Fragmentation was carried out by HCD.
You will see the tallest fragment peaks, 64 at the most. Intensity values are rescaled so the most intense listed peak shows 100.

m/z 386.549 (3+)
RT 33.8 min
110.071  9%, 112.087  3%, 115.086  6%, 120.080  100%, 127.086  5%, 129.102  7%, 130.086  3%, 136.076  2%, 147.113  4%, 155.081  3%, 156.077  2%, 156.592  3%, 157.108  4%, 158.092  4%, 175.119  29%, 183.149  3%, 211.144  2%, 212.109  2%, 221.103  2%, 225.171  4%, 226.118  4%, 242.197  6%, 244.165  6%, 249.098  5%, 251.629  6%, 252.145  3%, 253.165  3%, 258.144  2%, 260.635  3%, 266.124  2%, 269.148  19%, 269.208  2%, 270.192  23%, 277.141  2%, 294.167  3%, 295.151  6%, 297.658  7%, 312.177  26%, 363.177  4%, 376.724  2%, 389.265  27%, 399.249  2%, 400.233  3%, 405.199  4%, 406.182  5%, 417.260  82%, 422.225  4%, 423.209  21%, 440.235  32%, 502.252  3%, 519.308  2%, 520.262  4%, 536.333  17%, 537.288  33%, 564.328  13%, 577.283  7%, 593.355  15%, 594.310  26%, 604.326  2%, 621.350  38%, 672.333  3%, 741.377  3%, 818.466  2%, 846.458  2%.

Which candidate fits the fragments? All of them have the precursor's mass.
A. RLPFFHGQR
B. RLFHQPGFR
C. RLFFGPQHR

C fits best. Series b and y, matched ions: 2 for A, 5 for B and 14 for C.

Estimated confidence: 99%
Peak annotations: 110.071 is Imm-H | 112.087 is Imm-R-NH3 | 120.080 is Imm-F | 127.086 is b2-NH3++ | 155.081 is int GP | 156.592 is y2++ | 157.108 is y1-H2O | 158.092 is y1-NH3 | 175.119 is y1 | 212.109 is y3-NH3++ | 226.118 is int PQ | 242.197 is a2 | 253.165 is b2-NH3 | 260.635 is y4-NH3++ | 266.124 is int QH | 269.148 is y4++ | 270.192 is b2 | 294.167 is y2-H2O | 295.151 is y2-NH3 | 297.658 is y5++ | 312.177 is y2 | 363.177 is int PQH | 389.265 is a3 | 399.249 is b3-H2O | 400.233 is b3-NH3 | 417.260 is b3 | 422.225 is y3-H2O | 423.209 is y3-NH3 | 440.235 is y3 | 520.262 is y4-NH3 | 536.333 is a4 | 537.288 is y4 | 564.328 is b4 | 577.283 is y5-NH3 | 593.355 is a5 | 594.310 is y5 | 604.326 is b5-NH3 | 621.350 is b5 | 741.377 is y6 | 818.466 is a7 | 846.458 is b7